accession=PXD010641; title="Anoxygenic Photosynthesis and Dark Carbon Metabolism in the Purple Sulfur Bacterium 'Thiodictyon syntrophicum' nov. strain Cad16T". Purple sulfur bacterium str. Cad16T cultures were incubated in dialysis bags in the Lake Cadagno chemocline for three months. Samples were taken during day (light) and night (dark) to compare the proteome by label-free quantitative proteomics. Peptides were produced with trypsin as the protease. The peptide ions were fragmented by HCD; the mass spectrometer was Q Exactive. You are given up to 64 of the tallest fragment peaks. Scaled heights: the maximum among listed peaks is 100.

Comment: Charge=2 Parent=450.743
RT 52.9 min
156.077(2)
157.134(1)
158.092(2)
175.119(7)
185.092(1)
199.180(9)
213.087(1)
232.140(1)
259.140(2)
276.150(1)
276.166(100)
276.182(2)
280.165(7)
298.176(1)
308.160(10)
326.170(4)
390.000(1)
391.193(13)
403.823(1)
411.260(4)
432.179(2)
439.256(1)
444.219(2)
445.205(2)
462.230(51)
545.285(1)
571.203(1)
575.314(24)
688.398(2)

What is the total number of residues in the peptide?
8 amino acid residues.

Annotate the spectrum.
175.119 y1
276.166 y2
391.193 y3
462.230 y4
575.314 y5
688.398 y6
213.087 b2
326.170 b3
439.256 b4
158.092 y1-NH3
259.140 y2-NH3
444.219 y4-H2O
445.205 y4-NH3
308.160 b3-H2O
185.092 a2
298.176 a3
411.260 a4

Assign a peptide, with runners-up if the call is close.
* [Gln->pyro-Glu]-QTLIADTR	99%

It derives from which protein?
Uncharacterized protein (THSYN_18700, A0A2K8UB13), residues 23 to 30 (shared; other genes: 2).

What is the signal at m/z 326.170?
mz=326.170; ion=b3; description=the first 3 residues (QTL), charge 1+